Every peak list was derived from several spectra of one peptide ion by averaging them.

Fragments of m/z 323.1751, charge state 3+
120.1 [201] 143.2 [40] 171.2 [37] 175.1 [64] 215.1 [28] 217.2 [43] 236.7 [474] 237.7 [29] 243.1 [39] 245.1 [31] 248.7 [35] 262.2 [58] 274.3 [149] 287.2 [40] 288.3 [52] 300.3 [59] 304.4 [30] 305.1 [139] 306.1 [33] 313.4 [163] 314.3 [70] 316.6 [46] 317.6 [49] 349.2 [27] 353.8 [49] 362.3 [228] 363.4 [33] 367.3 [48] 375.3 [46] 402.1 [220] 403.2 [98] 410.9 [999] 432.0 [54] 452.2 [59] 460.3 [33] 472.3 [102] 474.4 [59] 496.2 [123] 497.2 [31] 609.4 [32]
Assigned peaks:
175.1  y1 +R
262.2  y2 +S
375.3  y3 +I
472.3  y4 +P
236.7  y4(2+)
609.4  y5 +H
305.1  y5(2+)
362.3  y6(2+) +N
410.9  y7(2+) +P
274.3  y7(3+)
496.2  b4
248.7  b4(2+)
217.2  a2
120.1  F immonium
497.2  b4 M+1
Top candidate: FPNHPISR
Match confidence: very strong, 99%
Other candidates: nothing close
Calculated mass: 966.5035 Da | Share of listed intensity explained: 66% | Source protein: Probable ADP-ribosylation factor-binding protein C1F3.05 (SPAC1F3.05, Q10410) | Protein positions: 96-103

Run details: The origin of the sample is Schizosaccharomyces pombe. Spectra were acquired by CID fragmentation. Fragments were measured at unit resolution, so match them within 0.5 m/z.